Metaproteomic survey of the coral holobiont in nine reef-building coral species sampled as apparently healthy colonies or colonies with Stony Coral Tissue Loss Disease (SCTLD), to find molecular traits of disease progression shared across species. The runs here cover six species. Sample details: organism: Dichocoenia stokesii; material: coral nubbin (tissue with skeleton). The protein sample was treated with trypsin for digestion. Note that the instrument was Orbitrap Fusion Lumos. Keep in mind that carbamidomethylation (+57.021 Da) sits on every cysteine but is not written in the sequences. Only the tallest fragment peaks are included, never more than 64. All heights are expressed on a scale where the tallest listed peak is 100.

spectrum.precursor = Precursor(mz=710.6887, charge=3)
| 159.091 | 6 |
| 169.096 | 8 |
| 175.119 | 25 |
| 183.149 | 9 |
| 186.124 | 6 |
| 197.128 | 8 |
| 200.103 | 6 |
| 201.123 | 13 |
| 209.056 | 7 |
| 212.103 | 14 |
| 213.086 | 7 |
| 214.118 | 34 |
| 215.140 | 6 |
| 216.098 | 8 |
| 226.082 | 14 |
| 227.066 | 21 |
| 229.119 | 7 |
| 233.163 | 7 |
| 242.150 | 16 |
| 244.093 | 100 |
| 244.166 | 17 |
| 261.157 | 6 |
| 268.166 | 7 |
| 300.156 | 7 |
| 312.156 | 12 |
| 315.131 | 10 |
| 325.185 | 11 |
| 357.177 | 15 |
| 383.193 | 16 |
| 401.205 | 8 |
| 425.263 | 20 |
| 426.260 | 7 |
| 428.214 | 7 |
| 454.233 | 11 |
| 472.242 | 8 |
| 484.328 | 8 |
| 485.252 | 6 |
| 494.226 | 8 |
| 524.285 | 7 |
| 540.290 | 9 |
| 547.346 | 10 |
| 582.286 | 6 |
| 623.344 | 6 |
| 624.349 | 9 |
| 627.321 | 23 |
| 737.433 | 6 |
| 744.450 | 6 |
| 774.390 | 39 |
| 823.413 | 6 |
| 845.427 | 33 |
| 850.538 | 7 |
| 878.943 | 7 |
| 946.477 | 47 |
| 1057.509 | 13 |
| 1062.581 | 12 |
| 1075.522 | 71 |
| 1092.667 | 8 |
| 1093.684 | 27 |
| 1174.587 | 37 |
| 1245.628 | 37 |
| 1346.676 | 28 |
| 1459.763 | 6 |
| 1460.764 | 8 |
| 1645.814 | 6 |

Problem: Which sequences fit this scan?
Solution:
- DQLQADLTAVETAFSDLHR | 0.99

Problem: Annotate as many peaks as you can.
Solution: 175.119 (y(1)); 197.128 (int. LT-H2O); 200.103 (int. QA); 201.123 (int. DL-CO); 215.140 (int. LT); 216.098 (a(2)); 226.082 (b(2)-H2O); 227.066 (b(2)-NH3); 229.119 (int. DL); 242.150 (int. QL); 244.093 (b(2)); 300.156 (int. ADL); 315.131 (int. QAD); 357.177 (b(3)); 401.205 (int. ADLT); 425.263 (y(3)); 428.214 (int. LQAD); 540.290 (y(4)); 627.321 (y(5)); 774.390 (y(6)); 823.413 (y(15)++); 845.427 (y(7)); 946.477 (y(8)); 1057.509 (y(9)-H2O); 1075.522 (y(9)); 1174.587 (y(10)); 1245.628 (y(11)); 1346.676 (y(12)); 1459.763 (y(13)); 1460.764 (y(13) isotope); 1645.814 (y(15))